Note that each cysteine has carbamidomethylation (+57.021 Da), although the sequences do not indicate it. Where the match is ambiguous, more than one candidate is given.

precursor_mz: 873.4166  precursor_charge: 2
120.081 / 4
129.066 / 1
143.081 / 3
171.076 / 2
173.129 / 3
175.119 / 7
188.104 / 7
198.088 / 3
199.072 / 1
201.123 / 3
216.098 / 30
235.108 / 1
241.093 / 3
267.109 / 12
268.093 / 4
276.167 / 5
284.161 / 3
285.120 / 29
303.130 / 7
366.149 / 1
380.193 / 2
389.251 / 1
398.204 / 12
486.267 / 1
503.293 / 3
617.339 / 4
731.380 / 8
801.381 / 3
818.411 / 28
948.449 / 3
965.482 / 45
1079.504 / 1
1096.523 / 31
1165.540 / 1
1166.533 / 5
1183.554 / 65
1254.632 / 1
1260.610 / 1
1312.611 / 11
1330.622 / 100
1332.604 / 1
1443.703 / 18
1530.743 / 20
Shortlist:
1) NTSIFSMFSNNNLTR [99%]
PTMs: none; Elemental formula: C74H116N22O25S; Error: -0.9 ppm; Explained intensity: 93%; Bond coverage: 13 of 14; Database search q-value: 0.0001; Precursor neutral mass: 1744.819 Da
Fragment ions: {"175.12": "y(1) +R", "276.17": "y(2) +T", "389.25": "y(3) +L", "503.29": "y(4) +N", "617.34": "y(5) +N", "731.38": "y(6) +N", "818.41": "y(7) +S", "965.48": "y(8) +F", "1096.52": "y(9) +M", "1183.55": "y(10) +S", "1330.62": "y(11) +F", "1443.70": "y(12) +I", "1530.74": "y(13) +S", "216.10": "b(2) +NT", "303.13": "b(3) +S", "486.27": "y(4)-NH3", "801.38": "y(7)-NH3", "948.45": "y(8)-NH3", "1079.50": "y(9)-NH3", "1165.54": "y(10)-H2O", "1166.53": "y(10)-NH3", "1312.61": "y(11)-H2O", "198.09": "b(2)-H2O", "199.07": "b(2)-NH3", "285.12": "b(3)-H2O", "398.20": "b(4)-H2O", "188.10": "a(2)", "173.13": "internal SI-CO", "201.12": "internal SI", "235.11": "internal FS", "366.15": "internal FSM", "120.08": "imm F"}

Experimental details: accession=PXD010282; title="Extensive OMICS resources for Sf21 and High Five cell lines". The study's record names Spodoptera frugiperda and Trichoplusia ni. Conditions of this sample: strain: High Five; material: cells; extract: tryptic peptides, high pH reversed-phase prefractionated; method: MaxQuant Andromeda peak list, HCD FTMS. Protease for the digest: trypsin. Note that fragments of known charge are reported as if singly charged.